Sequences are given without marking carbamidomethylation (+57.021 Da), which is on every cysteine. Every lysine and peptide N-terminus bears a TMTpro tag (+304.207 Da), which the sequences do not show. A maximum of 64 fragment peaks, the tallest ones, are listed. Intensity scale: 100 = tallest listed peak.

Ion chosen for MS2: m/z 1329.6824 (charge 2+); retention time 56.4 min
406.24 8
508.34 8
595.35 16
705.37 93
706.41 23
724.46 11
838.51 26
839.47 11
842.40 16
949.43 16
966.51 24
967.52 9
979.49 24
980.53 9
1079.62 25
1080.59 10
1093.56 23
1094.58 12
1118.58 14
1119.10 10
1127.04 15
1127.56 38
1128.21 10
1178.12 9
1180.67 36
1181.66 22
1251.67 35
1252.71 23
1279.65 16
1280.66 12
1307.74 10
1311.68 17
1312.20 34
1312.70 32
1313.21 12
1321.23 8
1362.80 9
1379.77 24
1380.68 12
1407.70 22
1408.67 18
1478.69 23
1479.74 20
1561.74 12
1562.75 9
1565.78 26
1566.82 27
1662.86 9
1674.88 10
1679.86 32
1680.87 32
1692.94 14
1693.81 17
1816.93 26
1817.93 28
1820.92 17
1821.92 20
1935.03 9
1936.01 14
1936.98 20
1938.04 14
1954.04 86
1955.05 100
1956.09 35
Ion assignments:
y14+ isotope: 1955.05
b4+: 705.37
y14+: 1954.04
y8+: 1180.67
y9+: 1251.67
y12+: 1679.86
y12+ isotope: 1680.87
y13+ isotope: 1817.93
y11+ isotope: 1566.82
y13+: 1816.93
y11+: 1565.78
y5+: 838.51
y7+: 1079.62
y6+: 966.51
b6+: 979.49
y10+: 1379.77
b10+: 1478.69
y9+ isotope: 1252.71
b7+: 1093.56
y8+ isotope: 1181.66
b9+: 1407.70
b10+ isotope: 1479.74
b13+ isotope: 1821.92
y14-NH3+: 1936.98
b9+ isotope: 1408.67
b12+ isotope: 1693.81
b13+: 1820.92
b5+: 842.40
b8+: 1279.65
y3+: 595.35
y6-NH3+: 949.43
y17++: 1127.04
y14-H2O+: 1936.01
y14-NH3+ isotope: 1938.04
b12+: 1692.94
y10+ isotope: 1380.68
b8+ isotope: 1280.66
b11-H2O+: 1561.74
b7+ isotope: 1094.58
y4+: 724.46
y5+ isotope: 839.47
b12-H2O+: 1674.88
y7+ isotope: 1080.59
y10-NH3+: 1362.80
y12-NH3+: 1662.86
b6+ isotope: 980.53
b14+: 1935.03
y6+ isotope: 967.52
y2+: 508.34
b1+: 406.24
Call: TPSDHHNWQATLQNESGK, probability 99%
Modified residues: only the fixed ones | Chemical formula: C102[13C]14H178N30[15N]4O37 | Monoisotopic mass: 2657.3443 Da | Share of listed intensity explained: 81% | Backbone bonds with an ion: 14 of 17 | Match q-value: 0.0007

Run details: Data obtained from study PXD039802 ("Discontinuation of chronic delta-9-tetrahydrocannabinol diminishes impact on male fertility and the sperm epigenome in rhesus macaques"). This one is from Macaca mulatta. Recorded for this sample: run type: fraction series; material: seminal fluid; mixed conditions: pre-THC, moderate THC, heavy THC and post-discontinuation samples plus pooled reference. The enzyme used for digestion was trypsin. Source instrument: Orbitrap Fusion. The fragment scans are low resolution (about ±0.5 m/z).